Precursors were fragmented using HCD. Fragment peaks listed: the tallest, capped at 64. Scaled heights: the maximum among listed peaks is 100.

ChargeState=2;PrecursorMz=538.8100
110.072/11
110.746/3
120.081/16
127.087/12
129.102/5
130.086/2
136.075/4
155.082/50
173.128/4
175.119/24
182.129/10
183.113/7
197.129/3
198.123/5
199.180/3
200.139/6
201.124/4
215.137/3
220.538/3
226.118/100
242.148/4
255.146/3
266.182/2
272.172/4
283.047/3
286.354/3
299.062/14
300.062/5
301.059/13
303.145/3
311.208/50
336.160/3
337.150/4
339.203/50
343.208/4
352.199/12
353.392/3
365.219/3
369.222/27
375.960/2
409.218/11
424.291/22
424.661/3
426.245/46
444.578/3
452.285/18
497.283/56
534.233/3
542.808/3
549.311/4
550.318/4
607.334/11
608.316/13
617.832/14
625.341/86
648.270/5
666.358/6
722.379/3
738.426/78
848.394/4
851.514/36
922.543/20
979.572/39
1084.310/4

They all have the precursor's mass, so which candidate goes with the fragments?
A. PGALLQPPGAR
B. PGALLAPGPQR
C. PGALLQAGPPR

Candidate C.

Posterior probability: 90%
Peak labels:
- 175.12: y1
- 272.17: y2
- 369.22: y3
- 426.25: y4
- 497.28: y5
- 625.34: y6
- 738.43: y7
- 851.51: y8
- 922.54: y9
- 979.57: y10
- 155.08: b2
- 226.12: b3
- 339.20: b4
- 452.29: b5
- 255.15: y2-NH3
- 352.20: y3-NH3
- 409.22: y4-NH3
- 608.32: y6-NH3
- 127.09: a2
- 198.12: a3
- 311.21: a4
- 424.29: a5
- 242.15: int(LQ)